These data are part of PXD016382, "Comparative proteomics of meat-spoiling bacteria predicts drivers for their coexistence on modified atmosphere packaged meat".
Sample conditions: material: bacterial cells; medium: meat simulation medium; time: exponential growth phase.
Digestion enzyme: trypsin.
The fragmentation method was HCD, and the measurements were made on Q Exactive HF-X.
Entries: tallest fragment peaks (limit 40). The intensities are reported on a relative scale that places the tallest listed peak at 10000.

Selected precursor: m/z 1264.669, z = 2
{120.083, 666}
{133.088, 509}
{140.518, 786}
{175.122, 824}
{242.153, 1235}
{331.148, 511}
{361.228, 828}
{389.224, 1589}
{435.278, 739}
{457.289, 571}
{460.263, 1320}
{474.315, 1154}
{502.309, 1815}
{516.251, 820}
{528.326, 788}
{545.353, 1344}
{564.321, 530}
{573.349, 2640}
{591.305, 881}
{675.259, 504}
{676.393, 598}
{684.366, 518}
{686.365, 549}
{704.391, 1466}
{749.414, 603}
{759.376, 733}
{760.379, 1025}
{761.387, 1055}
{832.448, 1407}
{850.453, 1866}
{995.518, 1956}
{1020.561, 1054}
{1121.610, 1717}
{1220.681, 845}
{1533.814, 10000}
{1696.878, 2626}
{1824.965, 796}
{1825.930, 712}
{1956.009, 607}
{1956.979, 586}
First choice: AGLFLAMQYPSEVTGITNAEFIR
Confidence: secure
Modifications: none
Calculated mass: 2527.2781 Da
Bonds covered: 14 of 22
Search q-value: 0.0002
Protein match: Fe-S cluster assembly ATPase SufC (sufC, A0A291KH10)
Protein positions: 82-104
Species: Brochothrix thermosphacta
Order taken from the database: A1-L3, P10-E12, G15-I16, T17-A19, F21-I22
Peaks accounted for:
- 120.083: imm(F)
- 175.122: y(1)
- 242.153: b(3)
- 331.148: int. AMQ
- 361.228: a(4)
- 389.224: b(4)
- 435.278: y(3)
- 474.315: a(5)
- 502.309: b(5)
- 545.353: a(6)
- 564.321: y(4)
- 573.349: b(6)
- 676.393: a(7)
- 704.391: b(7)
- 832.448: b(8)
- 850.453: y(7)
- 995.518: b(9)
- 1020.561: y(9)
- 1121.610: y(10)
- 1220.681: y(11)
- 1533.814: y(14)
- 1696.878: y(15)